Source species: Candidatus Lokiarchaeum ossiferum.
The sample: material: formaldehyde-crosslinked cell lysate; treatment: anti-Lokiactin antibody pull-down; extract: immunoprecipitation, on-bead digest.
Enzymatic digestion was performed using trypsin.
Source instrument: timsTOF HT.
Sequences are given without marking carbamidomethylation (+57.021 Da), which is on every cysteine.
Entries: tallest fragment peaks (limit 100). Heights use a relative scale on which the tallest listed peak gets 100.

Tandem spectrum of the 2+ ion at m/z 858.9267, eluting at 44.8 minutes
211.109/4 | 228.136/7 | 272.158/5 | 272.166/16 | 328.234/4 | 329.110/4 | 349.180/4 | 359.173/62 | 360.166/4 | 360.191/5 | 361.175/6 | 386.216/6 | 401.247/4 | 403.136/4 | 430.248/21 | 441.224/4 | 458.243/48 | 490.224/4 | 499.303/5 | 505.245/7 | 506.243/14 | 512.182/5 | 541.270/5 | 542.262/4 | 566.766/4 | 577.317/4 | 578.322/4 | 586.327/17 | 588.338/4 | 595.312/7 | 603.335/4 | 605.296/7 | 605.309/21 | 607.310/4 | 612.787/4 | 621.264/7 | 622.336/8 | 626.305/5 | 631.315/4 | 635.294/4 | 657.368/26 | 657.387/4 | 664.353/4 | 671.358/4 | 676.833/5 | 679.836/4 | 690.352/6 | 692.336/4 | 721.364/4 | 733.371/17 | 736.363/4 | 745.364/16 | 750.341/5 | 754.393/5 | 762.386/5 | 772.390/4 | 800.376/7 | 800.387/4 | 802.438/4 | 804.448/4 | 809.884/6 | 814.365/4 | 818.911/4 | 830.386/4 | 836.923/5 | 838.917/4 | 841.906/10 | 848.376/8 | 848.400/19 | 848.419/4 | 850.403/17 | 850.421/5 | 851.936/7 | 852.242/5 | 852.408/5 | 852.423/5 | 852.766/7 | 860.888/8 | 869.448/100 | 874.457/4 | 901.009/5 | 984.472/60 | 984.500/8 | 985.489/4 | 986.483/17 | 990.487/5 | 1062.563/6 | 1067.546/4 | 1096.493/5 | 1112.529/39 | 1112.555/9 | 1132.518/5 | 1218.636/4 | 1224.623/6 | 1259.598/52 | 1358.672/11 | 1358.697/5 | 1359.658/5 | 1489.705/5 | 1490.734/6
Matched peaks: y3 386.22, y4 499.30, y5 586.33, y6 657.37, y7 772.39, y8 869.45, y9 984.47, y10 1112.53, y11 1259.60, y12 1358.67, y12^2 679.84, y13 1489.71, y13^2 745.36, b2 228.14, b3 359.17, b4 458.24, b5 605.31, b6 733.37, b7 848.40, y7-18 754.39, y8-17 852.42, y13-18^2 736.36, y14-18^2 800.39, b2-17 211.11, b4-17 441.22, b7-18 830.39, a4 430.25, a5 577.32, parent-17^2 850.40, internal ASL 272.16, internal QMVF 506.24
Call: VQMVFQDPDASLNPR, probability 0.99
Modifications: none
Formula: C74H117N21O24S
Calculated mass: 1715.8301 Da
Cleavages seen: 11 of 14
Protein match: Glucose import ATP-binding protein GlcV (NEF87_000727, A0ABY6HNI6)
Location: 108-122
Residues whose order the peaks leave open: V1-Q2, N13-R15